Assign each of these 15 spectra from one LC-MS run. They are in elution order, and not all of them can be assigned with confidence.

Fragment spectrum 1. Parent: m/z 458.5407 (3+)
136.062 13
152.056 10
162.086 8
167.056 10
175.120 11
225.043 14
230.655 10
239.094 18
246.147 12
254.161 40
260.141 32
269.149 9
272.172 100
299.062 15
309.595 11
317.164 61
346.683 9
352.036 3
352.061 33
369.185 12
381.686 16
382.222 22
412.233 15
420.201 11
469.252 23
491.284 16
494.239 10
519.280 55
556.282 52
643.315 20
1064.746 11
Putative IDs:
- RPQHNSSGAS[Phospho]PR (99%)
Fragment ions: 175.12 [y1], 254.16 [b2], 260.14 [b4²⁺], 272.17 [y2], 317.16 [b5²⁺], 382.22 [b3], 412.23 [y4-H3PO4], 469.25 [y5-H3PO4], 491.28 [a4], 519.28 [b4], 556.28 [y6-H3PO4], 643.32 [y7-H3PO4]

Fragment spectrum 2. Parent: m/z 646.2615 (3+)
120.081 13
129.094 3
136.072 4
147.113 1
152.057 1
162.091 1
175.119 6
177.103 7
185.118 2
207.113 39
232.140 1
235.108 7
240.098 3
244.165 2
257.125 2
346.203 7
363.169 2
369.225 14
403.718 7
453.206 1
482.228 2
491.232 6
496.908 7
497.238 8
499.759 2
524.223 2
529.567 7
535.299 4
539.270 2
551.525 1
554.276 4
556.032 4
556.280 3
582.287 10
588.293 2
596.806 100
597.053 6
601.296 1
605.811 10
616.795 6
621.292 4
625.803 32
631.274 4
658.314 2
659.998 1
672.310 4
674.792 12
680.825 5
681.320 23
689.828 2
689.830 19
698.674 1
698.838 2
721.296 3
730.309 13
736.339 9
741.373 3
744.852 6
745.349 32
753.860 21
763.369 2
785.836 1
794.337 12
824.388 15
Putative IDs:
- SFQQSS[Phospho]LSRDS[Phospho]QGHGR (40%)
- SFQQSS[Phospho]LS[Phospho]RDSQGHGR (20%)
- SFQQSSLS[Phospho]RDS[Phospho]QGHGR (20%)
The peaks do not settle the modification site.
Fragment ions (first sequence): 120.08 [Imm-F], 175.12 [y1], 207.11 [a2], 232.14 [y2], 235.11 [b2], 363.17 [b3], 491.23 [b4], 554.28 [y5], 631.27 [y11-H3PO4²⁺], 674.79 [y12-H3PO4²⁺]

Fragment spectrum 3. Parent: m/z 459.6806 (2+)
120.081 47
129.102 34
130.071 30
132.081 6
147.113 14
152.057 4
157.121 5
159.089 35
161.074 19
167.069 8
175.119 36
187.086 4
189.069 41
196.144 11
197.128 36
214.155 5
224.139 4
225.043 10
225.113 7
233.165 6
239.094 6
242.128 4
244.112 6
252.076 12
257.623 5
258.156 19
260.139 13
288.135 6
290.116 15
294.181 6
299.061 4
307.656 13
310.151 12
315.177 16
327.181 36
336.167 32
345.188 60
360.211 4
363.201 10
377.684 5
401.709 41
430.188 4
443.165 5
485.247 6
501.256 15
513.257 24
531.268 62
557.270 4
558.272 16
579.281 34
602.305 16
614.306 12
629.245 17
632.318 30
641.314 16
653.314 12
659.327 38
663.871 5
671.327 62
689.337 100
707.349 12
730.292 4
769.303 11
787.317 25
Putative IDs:
- MGTWST[Phospho]R (95%)
Fragment ions: 159.09 [Imm-W], 161.07 [a2], 175.12 [y1], 189.07 [b2], 258.16 [y2-H3PO4], 290.12 [b3], 345.19 [y3-H3PO4], 443.17 [y3], 531.27 [y4-H3PO4], 629.25 [y4], 632.32 [y5-H3PO4], 689.34 [y6-H3PO4], 730.29 [y5], 769.30 [y6-H2O], 787.32 [y6]

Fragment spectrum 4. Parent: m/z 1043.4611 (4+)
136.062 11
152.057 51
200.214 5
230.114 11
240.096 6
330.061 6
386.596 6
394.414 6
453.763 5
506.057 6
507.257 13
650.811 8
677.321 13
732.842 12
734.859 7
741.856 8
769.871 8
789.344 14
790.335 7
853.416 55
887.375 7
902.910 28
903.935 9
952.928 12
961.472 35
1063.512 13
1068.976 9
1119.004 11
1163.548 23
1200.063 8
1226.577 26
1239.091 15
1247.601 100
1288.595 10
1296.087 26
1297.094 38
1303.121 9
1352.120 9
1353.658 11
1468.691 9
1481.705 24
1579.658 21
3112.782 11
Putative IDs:
- TQS[Phospho]EESRPQSLQQPATSTTETPAS[Phospho]PAHTTPQTQSTSGR (40%)
- TQSEESRPQS[Phospho]LQQPATSTTETPAS[Phospho]PAHTTPQTQSTSGR (20%)
- TQSEES[Phospho]RPQSLQQPATSTTETPAS[Phospho]PAHTTPQTQSTSGR (20%)
The peaks do not settle the modification site.
Fragment ions (first sequence): 230.11 [b2], 507.26 [y5], 650.81 [y12²⁺], 677.32 [b12-H3PO4²⁺], 734.86 [y14²⁺], 790.34 [b13²⁺], 853.42 [y17-H3PO4²⁺], 903.94 [y18-H3PO4²⁺], 952.93 [y18²⁺], 961.47 [y9], 1163.55 [y11], 1247.60 [y25-H3PO4²⁺], 1352.12 [y26-NH3²⁺], 1353.66 [b12-H3PO4], 1468.69 [y14], 1481.71 [b13-H3PO4], 1579.66 [b13]

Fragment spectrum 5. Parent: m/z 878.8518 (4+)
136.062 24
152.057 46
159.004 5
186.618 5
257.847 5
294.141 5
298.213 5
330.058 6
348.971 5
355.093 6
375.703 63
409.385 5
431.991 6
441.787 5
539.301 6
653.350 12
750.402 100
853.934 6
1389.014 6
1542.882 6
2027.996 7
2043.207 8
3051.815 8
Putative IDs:
- SNT[Phospho]PMGDKDDDDDDDADEKMQSSGIPNGGHIR (25%)
- S[Phospho]NTPMGDKDDDDDDDADEKMQSSGIPNGGHIR (15%)
- SNTPMGDKDDDDDDDADEKMQS[Phospho]SGIPNGGHIR (10%)
- SNTPMGDKDDDDDDDADEKMQSS[Phospho]GIPNGGHIR (10%)
The peaks do not settle the modification site.
Fragment ions (first sequence): 375.70 [y7²⁺], 539.30 [y5], 653.35 [y6], 750.40 [y7]

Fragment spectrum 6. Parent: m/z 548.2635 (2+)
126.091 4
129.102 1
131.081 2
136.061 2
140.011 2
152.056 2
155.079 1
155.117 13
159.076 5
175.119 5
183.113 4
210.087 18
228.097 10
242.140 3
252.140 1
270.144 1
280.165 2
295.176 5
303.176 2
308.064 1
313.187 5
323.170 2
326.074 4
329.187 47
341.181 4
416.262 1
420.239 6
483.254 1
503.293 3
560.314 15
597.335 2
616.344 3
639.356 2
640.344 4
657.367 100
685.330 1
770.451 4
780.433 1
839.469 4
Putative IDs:
- ASS[Phospho]LPGSLQR (98%)
Fragment ions: 131.08 [a2], 155.08 [internal-PG], 159.08 [b2], 175.12 [y1], 228.10 [b3-H3PO4], 303.18 [y2], 308.06 [b3-H2O], 326.07 [b3], 329.19 [y6²⁺], 341.18 [b4-H3PO4], 416.26 [y3], 420.24 [y8-H3PO4²⁺], 483.25 [internal-PGSLQ], 503.29 [y4], 560.31 [y5], 639.36 [y6-H2O], 640.34 [y6-NH3], 657.37 [y6], 770.45 [y7], 839.47 [y8-H3PO4]

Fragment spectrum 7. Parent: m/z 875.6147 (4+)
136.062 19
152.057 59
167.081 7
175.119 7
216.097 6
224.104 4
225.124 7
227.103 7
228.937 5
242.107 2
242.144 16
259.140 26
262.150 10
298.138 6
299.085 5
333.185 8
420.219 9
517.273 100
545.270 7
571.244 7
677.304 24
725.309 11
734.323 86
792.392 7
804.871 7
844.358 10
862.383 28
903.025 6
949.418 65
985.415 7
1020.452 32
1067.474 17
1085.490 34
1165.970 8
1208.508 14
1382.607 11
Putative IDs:
- LQGTSSHSADTPEASLDS[Phospho]GEGPSGMASQGC[Carbamidomethyl]PSASR (40%)
- LQGTSSHSADTPEAS[Phospho]LDSGEGPSGMASQGC[Carbamidomethyl]PSASR (35%)
- LQGTSSHSADTPEASLDSGEGPS[Phospho]GMASQGC[Carbamidomethyl]PSASR (5%)
The peaks do not settle the modification site.
Fragment ions (first sequence): 175.12 [y1], 216.10 [internal-SQ], 225.12 [b2-NH3], 227.10 [internal-PE], 259.14 [y5²⁺], 262.15 [y2], 298.14 [internal-PEA], 333.19 [y3], 420.22 [y4], 517.27 [y5], 677.30 [y6], 725.31 [y15²⁺], 734.32 [y7], 862.38 [y8], 949.42 [y9], 1020.45 [y10], 1067.47 [b11-H2O], 1085.49 [b11], 1165.97 [b24-H2O²⁺], 1208.51 [y12], 1382.61 [b14]

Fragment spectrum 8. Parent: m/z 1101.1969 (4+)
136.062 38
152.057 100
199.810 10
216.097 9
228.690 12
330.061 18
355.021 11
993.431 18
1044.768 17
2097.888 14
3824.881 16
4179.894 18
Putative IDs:
- QSGLYDSQNPPTVNNC[Carbamidomethyl]AQDRES[Phospho]PDGSYTEEQSQESEM[Oxidation]K (25%)
- QSGLYDSQNPPTVNNC[Carbamidomethyl]AQDRESPDGSYTEEQSQES[Phospho]EM[Oxidation]K (5%)
- QSGLYDSQNPPTVNNC[Carbamidomethyl]AQDRESPDGSYTEEQS[Phospho]QESEM[Oxidation]K (5%)
- QSGLYDSQNPPTVNNC[Carbamidomethyl]AQDRESPDGS[Phospho]YTEEQSQESEM[Oxidation]K (5%)
The peaks do not settle the modification site.
Fragment ions (first sequence): 216.10 [b2], 993.43 [b9]

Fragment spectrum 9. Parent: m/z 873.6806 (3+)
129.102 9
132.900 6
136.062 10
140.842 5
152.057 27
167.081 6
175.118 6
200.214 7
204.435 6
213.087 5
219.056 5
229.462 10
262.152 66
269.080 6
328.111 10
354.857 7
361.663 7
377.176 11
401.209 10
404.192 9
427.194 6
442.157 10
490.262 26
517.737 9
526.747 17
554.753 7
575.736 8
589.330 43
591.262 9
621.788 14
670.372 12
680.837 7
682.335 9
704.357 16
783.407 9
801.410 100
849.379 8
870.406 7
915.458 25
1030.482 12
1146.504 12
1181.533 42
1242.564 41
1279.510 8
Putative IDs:
- KQHYLS[Phospho]S[Phospho]EDEPDDNPDVLDSR (70%)
- KQHY[Phospho]LS[Phospho]SEDEPDDNPDVLDSR (15%)
- KQHY[Phospho]LSS[Phospho]EDEPDDNPDVLDSR (15%)
The peaks do not settle the modification site.
Fragment ions (first sequence): 175.12 [y1], 213.09 [internal-PD], 262.15 [y2], 328.11 [internal-PDD], 377.18 [y3], 401.21 [y7²⁺], 442.16 [internal-PDDN], 490.26 [y4], 575.74 [b9-H3PO4²⁺], 589.33 [y5], 621.79 [y11²⁺], 670.37 [b5], 704.36 [y6], 783.41 [y7-H2O], 801.41 [y7], 915.46 [y8], 1030.48 [y9], 1242.56 [y11], 1279.51 [b10-H3PO4]

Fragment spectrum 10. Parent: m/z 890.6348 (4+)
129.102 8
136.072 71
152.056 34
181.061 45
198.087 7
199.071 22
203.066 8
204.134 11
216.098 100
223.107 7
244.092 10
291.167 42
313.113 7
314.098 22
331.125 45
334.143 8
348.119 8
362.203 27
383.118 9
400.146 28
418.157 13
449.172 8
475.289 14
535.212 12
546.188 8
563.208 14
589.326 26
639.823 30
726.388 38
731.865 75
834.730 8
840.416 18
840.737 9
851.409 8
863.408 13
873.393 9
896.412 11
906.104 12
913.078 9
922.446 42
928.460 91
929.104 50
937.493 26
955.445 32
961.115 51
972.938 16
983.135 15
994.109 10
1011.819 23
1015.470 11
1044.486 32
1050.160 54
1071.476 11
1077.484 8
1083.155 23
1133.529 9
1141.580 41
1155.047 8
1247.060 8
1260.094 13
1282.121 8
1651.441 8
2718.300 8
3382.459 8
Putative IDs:
- SQDSYPVS[Phospho]PRPFSSPSMS[Phospho]PSHGMNIHNLASGK (30%)
- SQDSYPVSPRPFSS[Phospho]PSMS[Phospho]PSHGMNIHNLASGK (25%)
- SQDSYPVS[Phospho]PRPFSSPS[Phospho]MSPSHGMNIHNLASGK (5%)
- SQDSYPVSPRPFS[Phospho]SPSMS[Phospho]PSHGMNIHNLASGK (5%)
The peaks do not settle the modification site.
Fragment ions (first sequence): 129.10 [y1-H2O], 198.09 [b2-H2O], 199.07 [b2-NH3], 203.07 [internal-DS], 204.13 [y2], 216.10 [b2], 244.09 [internal-QD], 291.17 [y3], 313.11 [b3-H2O], 314.10 [b3-NH3], 331.13 [b3], 362.20 [y4], 400.15 [b4-H2O], 418.16 [b4], 475.29 [y5], 563.21 [b5-H2O], 589.33 [y6], 639.82 [y12²⁺], 726.39 [y7], 731.87 [y14²⁺], 851.41 [b16-H3PO4²⁺], 972.94 [y18²⁺], 1141.58 [y11]

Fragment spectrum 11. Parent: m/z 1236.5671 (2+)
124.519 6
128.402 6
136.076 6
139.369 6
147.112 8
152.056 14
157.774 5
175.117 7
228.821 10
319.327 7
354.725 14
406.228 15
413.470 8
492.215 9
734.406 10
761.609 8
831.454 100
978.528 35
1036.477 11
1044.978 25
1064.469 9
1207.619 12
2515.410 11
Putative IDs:
- TPQGPPEIYS[Phospho]DTQFPSLQSTAK (50%)
- TPQGPPEIY[Phospho]SDTQFPSLQSTAK (30%)
The peaks do not settle the modification site.
Fragment ions (first sequence): 136.08 [Imm-Y], 147.11 [y1], 406.23 [y4], 734.41 [y7], 831.45 [y8], 978.53 [y9], 1036.48 [y18-NH3²⁺], 1044.98 [y18²⁺], 1064.47 [y19-H2O²⁺], 1207.62 [y11]

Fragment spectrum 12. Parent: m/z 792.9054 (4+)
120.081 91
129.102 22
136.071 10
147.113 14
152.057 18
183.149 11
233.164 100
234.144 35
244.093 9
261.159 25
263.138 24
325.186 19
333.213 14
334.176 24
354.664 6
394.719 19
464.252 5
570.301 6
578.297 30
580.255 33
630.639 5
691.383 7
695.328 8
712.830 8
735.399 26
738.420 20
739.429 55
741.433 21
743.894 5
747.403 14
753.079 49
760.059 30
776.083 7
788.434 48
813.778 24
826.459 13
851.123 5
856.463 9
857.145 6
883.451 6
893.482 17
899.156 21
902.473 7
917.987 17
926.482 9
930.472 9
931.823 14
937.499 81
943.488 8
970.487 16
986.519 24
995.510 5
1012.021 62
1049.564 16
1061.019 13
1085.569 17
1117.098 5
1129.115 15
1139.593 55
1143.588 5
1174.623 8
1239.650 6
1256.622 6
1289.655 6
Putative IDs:
- LFDQQLS[Phospho]PGLRPRPQVPGEANPINMVSK (90%)
Fragment ions: 120.08 [Imm-F], 129.10 [y1-H2O], 147.11 [y1], 233.16 [a2], 234.14 [y2], 261.16 [b2], 325.19 [internal-PQV], 333.21 [y3], 394.72 [y7²⁺], 464.25 [y4], 578.30 [y5], 691.38 [y6], 753.08 [y21³⁺], 788.43 [y7], 902.47 [y8], 931.82 [y25³⁺], 986.52 [y18-H2O²⁺], 1049.56 [b19-H3PO4²⁺], 1129.12 [y21²⁺], 1256.62 [y12]

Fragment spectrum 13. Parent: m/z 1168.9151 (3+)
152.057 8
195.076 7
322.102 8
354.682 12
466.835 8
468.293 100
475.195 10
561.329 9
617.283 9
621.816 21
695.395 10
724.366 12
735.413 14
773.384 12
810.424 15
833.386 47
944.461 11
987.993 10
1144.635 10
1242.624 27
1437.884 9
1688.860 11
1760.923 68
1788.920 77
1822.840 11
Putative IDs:
- GSVPSPSPRPQALDATQVPS[Phospho]PLPLAQPST[Phospho]PPVR (35%)
- GSVPSPSPRPQALDATQVPS[Phospho]PLPLAQPS[Phospho]TPPVR (10%)
- GSVPS[Phospho]PSPRPQALDATQVPSPLPLAQPST[Phospho]PPVR (5%)
The peaks do not settle the modification site.
Fragment ions (first sequence): 468.29 [y4], 475.20 [internal-PS[Phospho]PL], 621.82 [y11²⁺], 735.41 [y7-H3PO4], 833.39 [y7], 1242.62 [y11], 1760.92 [a18], 1788.92 [b18]

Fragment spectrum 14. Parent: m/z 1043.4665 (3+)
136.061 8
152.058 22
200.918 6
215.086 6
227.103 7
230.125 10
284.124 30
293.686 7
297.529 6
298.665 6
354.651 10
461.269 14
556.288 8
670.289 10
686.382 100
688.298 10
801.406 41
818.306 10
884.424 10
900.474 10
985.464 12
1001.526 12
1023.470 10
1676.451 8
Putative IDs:
- DPAMSSVTLT[Phospho]PPTS[Phospho]PEEVQTVDPQSVQK (55%)
- DPAMSSVT[Phospho]LTPPTS[Phospho]PEEVQTVDPQSVQK (10%)
- DPAMSSVTLT[Phospho]PPT[Phospho]SPEEVQTVDPQSVQK (5%)
- DPAMSS[Phospho]VTLTPPTS[Phospho]PEEVQTVDPQSVQK (5%)
The peaks do not settle the modification site.
Fragment ions (first sequence): 227.10 [internal-PE], 284.12 [b3], 461.27 [y4], 556.29 [y10-H2O²⁺], 670.29 [b7-H2O], 686.38 [y6], 688.30 [b7], 801.41 [y7], 884.42 [b9-H2O], 900.47 [y8], 985.46 [b10-H3PO4], 1001.53 [y9], 1023.47 [y18²⁺]

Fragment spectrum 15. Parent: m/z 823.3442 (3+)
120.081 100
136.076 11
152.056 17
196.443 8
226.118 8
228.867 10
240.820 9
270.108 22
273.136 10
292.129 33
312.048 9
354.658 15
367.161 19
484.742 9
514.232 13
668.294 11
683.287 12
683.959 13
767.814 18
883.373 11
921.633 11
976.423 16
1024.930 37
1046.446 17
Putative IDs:
- SGFEPPGDFPFEDYSQHIY[Phospho]R (85%)
Fragment ions: 120.08 [Imm-F], 136.08 [Imm-Y], 270.11 [internal-PGD], 292.13 [b3], 367.16 [internal-PPGD], 514.23 [internal-PPGDF], 668.29 [y4], 767.81 [y11²⁺], 883.37 [y6], 1046.45 [y7]

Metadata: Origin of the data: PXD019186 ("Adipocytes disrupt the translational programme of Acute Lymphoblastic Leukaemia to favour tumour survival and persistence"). The sample material stems from Homo sapiens. Experimental condition: strain: Nalm-6; material: leukaemia cells isolated from co-culture; health: acute lymphoblastic leukaemia; medium: RPMI 1640 with 10% FBS; extract: phosphopeptides (TiO2 enrichment). Protein cleavage by trypsin. Analysis was carried out on Q Exactive.